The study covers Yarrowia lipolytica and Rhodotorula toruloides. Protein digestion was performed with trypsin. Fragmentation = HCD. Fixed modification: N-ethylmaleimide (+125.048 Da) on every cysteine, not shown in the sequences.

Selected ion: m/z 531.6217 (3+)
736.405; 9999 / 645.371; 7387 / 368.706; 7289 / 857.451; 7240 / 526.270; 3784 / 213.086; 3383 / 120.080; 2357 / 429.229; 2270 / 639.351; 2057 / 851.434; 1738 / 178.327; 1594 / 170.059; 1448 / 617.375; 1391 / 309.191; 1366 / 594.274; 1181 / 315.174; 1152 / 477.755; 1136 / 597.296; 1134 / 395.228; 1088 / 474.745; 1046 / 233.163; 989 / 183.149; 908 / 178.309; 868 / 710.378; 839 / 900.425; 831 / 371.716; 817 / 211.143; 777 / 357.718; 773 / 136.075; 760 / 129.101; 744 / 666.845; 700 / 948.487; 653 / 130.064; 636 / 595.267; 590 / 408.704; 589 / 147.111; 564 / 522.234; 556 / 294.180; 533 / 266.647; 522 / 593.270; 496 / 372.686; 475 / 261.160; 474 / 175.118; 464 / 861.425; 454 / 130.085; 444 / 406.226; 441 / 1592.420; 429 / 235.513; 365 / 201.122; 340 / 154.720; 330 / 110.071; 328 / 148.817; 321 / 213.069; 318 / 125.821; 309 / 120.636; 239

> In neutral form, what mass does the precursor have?
1591.843 Da, calculated as (m/z − 1.00728) × 3.

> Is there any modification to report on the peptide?
No.

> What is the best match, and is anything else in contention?
FLRDLPDPLMTFK (99%)

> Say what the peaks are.
ion	m/z
F immonium	120.08
y1-H2O	129.10
y1-NH3	130.09
y1	147.11
int(LP-CO)	183.15
int(LP)	211.14
int(PD)	213.09
a2	233.16
b2	261.16
b4^2	266.65
y2	294.18
y6^2	368.71
b6^2	371.72
y3	395.23
b7^2	429.23
y8^2	474.75
b8^2	477.76
y4	526.27
a5	617.38
y5	639.35
b5	645.37
y6	736.41
y7	851.43
b7	857.45
y8	948.49

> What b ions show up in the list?
b2, b4, b5, b6, b7 and b8.

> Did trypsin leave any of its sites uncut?
1: after R3.

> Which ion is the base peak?
The m/z 736.405 peak is y6, meaning the last 6 residues (PLMTFK), charge 1+.